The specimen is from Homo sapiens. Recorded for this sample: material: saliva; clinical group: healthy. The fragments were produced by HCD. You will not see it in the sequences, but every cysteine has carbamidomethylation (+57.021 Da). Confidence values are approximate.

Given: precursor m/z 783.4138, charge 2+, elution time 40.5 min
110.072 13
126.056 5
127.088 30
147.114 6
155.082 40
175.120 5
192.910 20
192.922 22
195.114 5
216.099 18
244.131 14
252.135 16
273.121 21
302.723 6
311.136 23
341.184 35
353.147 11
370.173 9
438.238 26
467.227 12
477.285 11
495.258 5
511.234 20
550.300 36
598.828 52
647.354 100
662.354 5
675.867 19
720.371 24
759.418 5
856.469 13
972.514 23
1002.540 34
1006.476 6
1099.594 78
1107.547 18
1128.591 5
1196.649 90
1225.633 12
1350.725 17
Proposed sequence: SQGPPPPGKPQGPPPQ
Estimated probability: 0.99
Modifications: none
Formula: C70H108N20O21
Theoretical neutral mass: 1564.7998 Da
Error: +8.5 ppm
Explained intensity: 79%
Cleavages seen: 10 of 15
Precursor neutral mass: 1564.813 Da
Matched peaks: 127.088 is int(GP-28); 155.082 is int(GP); 195.114 is int(PP); 216.099 is b(2); 244.131 is y(2); 252.135 is int(GPP); 273.121 is b(3); 341.184 is y(3); 353.147 is b(4)-17; 370.173 is b(4); 438.238 is y(4); 467.227 is b(5); 477.285 is int(PPPGK); 495.258 is y(5); 550.300 is y(11)^2; 598.828 is y(12)^2; 647.354 is y(13)^2; 675.867 is y(14)^2; 720.371 is y(7); 1002.540 is y(10); 1099.594 is y(11); 1128.591 is b(12); 1196.649 is y(12); 1225.633 is b(13); 1350.725 is y(14)